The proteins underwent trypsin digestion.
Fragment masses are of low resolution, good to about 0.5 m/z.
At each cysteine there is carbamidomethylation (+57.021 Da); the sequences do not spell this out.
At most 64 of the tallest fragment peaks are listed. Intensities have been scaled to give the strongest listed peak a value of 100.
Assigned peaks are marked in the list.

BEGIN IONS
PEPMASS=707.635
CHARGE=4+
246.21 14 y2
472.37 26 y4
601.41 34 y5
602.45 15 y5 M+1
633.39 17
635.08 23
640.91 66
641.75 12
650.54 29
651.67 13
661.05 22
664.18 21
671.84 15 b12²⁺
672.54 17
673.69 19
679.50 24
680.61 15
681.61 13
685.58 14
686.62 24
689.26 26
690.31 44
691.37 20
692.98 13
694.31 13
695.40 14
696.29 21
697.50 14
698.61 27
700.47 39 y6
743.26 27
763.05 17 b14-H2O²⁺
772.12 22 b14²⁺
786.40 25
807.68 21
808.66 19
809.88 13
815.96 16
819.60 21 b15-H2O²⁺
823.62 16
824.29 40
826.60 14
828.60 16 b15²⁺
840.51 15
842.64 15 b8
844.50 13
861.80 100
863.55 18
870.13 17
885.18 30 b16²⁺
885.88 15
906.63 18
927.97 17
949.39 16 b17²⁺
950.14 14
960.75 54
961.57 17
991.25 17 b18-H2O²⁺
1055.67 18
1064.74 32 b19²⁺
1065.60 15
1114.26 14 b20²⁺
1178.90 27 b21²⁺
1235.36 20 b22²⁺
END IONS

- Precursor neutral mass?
  2826.511 Da [(m/z − 1.00728) × 4].

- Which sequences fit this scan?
  VEKGTVIDIEEEISILETEVEILAR
Match confidence: 99%

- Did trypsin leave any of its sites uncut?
  1 found, after K3.

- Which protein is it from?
  Heat shock 70 kDa protein 12B (A0A8W8L1B7), residues 568 to 592 (other genes whose proteins hold it: 1).

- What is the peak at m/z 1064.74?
  At m/z 1064.74: b19²⁺, corresponding to the first 19 residues (VEKGTVIDIEEEISILETE), charge 2+.